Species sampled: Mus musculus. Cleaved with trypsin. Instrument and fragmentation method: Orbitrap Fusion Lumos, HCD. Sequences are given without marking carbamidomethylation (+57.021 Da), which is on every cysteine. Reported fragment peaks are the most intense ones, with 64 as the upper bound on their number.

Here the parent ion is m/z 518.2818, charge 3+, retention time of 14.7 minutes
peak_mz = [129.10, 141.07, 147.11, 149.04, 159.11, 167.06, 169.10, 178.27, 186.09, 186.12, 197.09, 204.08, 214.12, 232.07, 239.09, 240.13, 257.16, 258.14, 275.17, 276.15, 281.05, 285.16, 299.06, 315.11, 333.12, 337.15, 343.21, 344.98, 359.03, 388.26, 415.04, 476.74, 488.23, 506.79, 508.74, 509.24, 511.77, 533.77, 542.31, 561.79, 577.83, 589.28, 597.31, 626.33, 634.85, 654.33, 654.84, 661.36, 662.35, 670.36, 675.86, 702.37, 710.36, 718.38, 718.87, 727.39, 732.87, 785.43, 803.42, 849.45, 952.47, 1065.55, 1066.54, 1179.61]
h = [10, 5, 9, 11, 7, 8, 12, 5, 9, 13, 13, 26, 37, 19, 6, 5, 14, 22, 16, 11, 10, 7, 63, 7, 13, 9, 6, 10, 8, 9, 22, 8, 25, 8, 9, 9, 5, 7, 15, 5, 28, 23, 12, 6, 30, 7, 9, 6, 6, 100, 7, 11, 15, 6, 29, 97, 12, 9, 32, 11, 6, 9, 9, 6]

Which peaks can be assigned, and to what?
147.11 y1 +K, 275.17 y2 +Q, 388.26 y3 +I, 785.43 y6 +PYH, 506.79 y8^2 +AR, 542.31 y9^2 +A, 577.83 y10^2 +A, 634.85 y11^2 +N, 670.36 y12^2 +A, 727.39 y13^2 +N, 214.12 b2 +VN, 285.16 b3 +A, 129.10 y1-H2O, 258.14 y2-NH3, 626.33 y11-NH3^2, 718.87 y13-NH3^2, 197.09 b2-NH3, 186.12 a2, 257.16 a3, 186.09 internal-NA

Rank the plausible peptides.
VNANAAARPYHIQK (99%)
Further peaks fit a co-eluting peptide: CATITPDEK [z=2] - 232.07 b2, 333.12 b3, 488.23 y4, 589.28 y5, 702.37 y6, 803.42 y7